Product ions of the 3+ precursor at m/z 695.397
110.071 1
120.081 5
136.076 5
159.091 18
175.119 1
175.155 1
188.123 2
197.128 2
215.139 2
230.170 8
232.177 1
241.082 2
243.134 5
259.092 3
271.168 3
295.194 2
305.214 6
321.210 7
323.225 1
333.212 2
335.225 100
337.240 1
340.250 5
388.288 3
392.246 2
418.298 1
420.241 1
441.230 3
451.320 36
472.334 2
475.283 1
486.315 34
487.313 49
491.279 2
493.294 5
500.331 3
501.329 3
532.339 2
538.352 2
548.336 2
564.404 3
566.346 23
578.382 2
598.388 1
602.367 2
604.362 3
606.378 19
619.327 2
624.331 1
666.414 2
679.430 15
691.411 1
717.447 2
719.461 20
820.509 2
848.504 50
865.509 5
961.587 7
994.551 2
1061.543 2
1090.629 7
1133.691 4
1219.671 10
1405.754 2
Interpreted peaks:
m/z 451.320: y1 +K(tmtpro)
m/z 566.346: y2 +D
m/z 679.430: y3 +L
m/z 865.509: y4 +W
m/z 994.551: y5 +E
m/z 392.246: b1 +(tmtpro)-S
m/z 493.294: b2 +T
m/z 606.378: b3 +L
m/z 719.461: b4 +L
m/z 848.504: b5 +E
m/z 961.587: b6 +I
m/z 1090.629: b7 +E
m/z 1219.671: b8 +E
m/z 1405.754: b9 +W
m/z 548.336: y2-H2O
m/z 475.283: b2-H2O
m/z 578.382: a3
m/z 820.509: a5
m/z 197.128: TL-H2O internal
m/z 215.139: TL internal
m/z 241.082: EE-H2O internal
m/z 243.134: LE internal
m/z 259.092: EE internal
m/z 159.091: imm. W
m/z 305.214: whole tag
Candidates, best first:
  (tmtpro)-STLLEIEEWLDK(tmtpro) (99%)
PTMs: a TMTpro tag on the N-terminus and a TMTpro tag on K12
Elemental formula: C83[13C]14H156N16[15N]4O29
Monoisotopic mass: 2083.1698 Da
Bonds covered: 11 of 11
Source protein: Myoferlin (Myof, Q69ZN7)
Position in protein: 736-747
Protein's organism: Mus musculus
Neutral mass: 2083.169 Da

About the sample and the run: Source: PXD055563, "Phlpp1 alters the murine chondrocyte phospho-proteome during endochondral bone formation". Sample species: Mus musculus. The proteins had been digested by trypsin. Analysis was carried out on Orbitrap Fusion Lumos.